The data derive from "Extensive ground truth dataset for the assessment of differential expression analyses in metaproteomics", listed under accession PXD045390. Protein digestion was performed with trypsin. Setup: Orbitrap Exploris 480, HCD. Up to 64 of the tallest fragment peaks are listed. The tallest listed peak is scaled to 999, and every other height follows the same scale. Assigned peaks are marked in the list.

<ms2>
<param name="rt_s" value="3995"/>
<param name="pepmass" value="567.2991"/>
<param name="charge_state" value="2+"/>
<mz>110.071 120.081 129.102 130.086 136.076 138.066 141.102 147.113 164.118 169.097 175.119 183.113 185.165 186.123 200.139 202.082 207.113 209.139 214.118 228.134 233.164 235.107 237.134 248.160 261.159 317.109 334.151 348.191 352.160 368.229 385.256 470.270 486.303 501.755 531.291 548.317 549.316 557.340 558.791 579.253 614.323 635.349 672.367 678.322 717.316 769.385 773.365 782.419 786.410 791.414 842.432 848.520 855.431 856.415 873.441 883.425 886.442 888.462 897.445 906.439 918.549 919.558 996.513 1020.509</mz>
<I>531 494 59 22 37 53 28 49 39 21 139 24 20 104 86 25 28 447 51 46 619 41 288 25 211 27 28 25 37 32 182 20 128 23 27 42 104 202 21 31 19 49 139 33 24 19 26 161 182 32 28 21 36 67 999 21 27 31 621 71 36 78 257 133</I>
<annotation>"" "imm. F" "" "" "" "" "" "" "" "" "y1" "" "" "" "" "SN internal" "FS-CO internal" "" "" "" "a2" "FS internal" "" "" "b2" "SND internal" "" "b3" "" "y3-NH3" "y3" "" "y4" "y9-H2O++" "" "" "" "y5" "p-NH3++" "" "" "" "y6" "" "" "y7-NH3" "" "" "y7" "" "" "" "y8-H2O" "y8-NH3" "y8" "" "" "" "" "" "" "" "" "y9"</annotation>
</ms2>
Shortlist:
* LFSNDATPIR [99%]
Modifications: none
Mass error: -3.5 ppm
Bonds covered: 8 of 9
Measured neutral mass: 1132.584 Da
Stretches of unproven order: P8-I9
Likely interfering peptide: HVDFSPLYR (2+, m/z 567.29): b2 237.134, b3 352.160, y4 548.317, y5 635.349, y6 782.419, y7 897.445, y8 996.513